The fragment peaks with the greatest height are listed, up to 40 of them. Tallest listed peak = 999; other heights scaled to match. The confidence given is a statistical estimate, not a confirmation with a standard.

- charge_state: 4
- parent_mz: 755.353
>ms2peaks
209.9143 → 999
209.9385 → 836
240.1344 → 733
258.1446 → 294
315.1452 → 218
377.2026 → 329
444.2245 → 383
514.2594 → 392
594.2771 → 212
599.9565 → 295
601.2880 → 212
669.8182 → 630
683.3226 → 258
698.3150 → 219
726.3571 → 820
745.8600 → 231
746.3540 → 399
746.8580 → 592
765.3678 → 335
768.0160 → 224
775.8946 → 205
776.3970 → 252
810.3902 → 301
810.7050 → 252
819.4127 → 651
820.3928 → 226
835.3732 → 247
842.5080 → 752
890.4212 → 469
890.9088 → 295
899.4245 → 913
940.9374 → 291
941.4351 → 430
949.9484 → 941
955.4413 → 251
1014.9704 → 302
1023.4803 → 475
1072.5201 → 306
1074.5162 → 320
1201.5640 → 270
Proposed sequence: EKWQQ[Deamidated]GNTFTC[Carbamidomethyl]SVLHEGLHNHHTEK
Certainty: 35%
Could also be: EKWQ[Deamidated]QGNTFTC[Carbamidomethyl]SVLHEGLHNHHTEK (35%); EKWQQGN[Deamidated]TFTC[Carbamidomethyl]SVLHEGLHNHHTEK (25%)
Marked peaks for the leading candidate:
| m/z | ion |
|---|---|
| 949.9484 | y16²⁺ |
| 899.4245 | y15²⁺ |
| 726.3571 | y12²⁺ |
| 240.1344 | b2-H2O |
| 819.4127 | y14²⁺ |
| 669.8182 | y11²⁺ |
| 1023.4803 | y17²⁺ |
| 890.4212 | y15-H2O²⁺ |
| 941.4351 | y16-NH3²⁺ |
| 514.2594 | y4 |
| 444.2245 | b3 |
| 765.3678 | y6 |
| 377.2026 | y3 |
| 1072.5201 | y9 |
| 1014.9704 | y17-NH3²⁺ |
| 890.9088 | y15-NH3²⁺ |
| 599.9565 | y15³⁺ |
| 258.1446 | b2 |
| 940.9374 | y16-H2O²⁺ |
| 1201.5640 | y10 |
| 683.3226 | b5-H2O |
| 776.3970 | y13²⁺ M+1 |
| 315.1452 | WQ internal |
| 601.2880 | y10²⁺ |
| 775.8946 | y13²⁺ |

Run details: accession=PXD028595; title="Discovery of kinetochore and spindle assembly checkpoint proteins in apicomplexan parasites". Source species: Plasmodium berghei anka. Experimental condition: strain: ANKA; extract: immunoprecipitation (on-bead digest). Instrument for these spectra: Q Exactive HF.